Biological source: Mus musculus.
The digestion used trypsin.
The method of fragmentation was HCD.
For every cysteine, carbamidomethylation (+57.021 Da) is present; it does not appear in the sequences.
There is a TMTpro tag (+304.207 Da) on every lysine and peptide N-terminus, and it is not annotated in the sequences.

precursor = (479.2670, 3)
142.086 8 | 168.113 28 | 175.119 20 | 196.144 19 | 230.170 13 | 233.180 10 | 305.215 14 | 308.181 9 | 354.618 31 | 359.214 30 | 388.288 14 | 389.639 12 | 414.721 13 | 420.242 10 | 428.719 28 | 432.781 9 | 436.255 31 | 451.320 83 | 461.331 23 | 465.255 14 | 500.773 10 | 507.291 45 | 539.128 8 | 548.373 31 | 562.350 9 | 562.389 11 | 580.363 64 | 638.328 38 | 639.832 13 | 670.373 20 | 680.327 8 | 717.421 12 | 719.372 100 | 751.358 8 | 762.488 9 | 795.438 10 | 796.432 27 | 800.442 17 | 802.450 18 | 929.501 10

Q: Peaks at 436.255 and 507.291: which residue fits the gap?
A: Gap of 71.036 observed, consistent with residue mass 71.037 for alanine (A).

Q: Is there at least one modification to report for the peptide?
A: No modifications to list.

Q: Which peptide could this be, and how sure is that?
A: MAPDHEK
Estimated confidence: confident, 99%
Other candidates: none in contention

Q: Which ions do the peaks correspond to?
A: [(719.372, "b(4)"), (451.320, "y(1)"), (580.363, "y(2)"), (507.291, "b(2)"), (436.255, "b(1)"), (359.214, "y(3)²⁺"), (428.719, "b(5)²⁺"), (305.215, "cleaved tag"), (465.255, "y(5)²⁺"), (717.421, "y(3)"), (929.501, "y(5)"), (500.773, "y(6)²⁺"), (562.350, "y(2)-H2O")]

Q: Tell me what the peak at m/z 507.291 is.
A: m/z 507.291 corresponds to b(2), i.e. the first 2 residues (MA), charge 1+.

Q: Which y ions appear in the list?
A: y1, y2, y3, y5 and y6.